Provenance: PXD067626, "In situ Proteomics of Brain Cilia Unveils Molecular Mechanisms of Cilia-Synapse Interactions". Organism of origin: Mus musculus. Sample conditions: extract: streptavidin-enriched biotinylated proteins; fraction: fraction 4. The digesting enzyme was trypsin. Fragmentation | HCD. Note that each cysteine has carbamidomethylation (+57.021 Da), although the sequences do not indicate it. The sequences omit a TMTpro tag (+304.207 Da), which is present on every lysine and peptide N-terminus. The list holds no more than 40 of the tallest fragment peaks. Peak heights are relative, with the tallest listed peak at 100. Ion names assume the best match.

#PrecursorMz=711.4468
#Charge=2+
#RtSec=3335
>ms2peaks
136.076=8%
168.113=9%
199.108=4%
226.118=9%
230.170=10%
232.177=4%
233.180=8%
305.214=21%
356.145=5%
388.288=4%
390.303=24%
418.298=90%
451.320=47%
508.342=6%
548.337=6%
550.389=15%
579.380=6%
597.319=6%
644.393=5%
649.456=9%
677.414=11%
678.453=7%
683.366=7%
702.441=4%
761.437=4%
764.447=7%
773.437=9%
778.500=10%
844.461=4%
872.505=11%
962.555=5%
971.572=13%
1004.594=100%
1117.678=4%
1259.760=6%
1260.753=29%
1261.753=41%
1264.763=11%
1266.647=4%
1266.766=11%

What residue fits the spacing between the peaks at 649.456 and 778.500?
Gap 129.044: glutamate (E), residue mass 129.043.

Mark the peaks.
[(451.32, "y1+"), (550.39, "y2+"), (649.46, "y3+"), (778.50, "y4+"), (1004.59, "y6+"), (418.30, "b1+"), (644.39, "b3+"), (773.44, "b4+"), (872.51, "b5+"), (971.57, "b6+"), (390.30, "a1+"), (702.44, "p-H2O++"), (356.15, "internal PEE"), (305.21, "cleaved tag")]

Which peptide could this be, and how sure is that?
LPEEVVK (prob. 0.98)

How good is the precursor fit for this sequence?
The theoretical m/z is 711.4466, which gives an error of +0.3 ppm.

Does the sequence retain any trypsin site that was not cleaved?
There are none.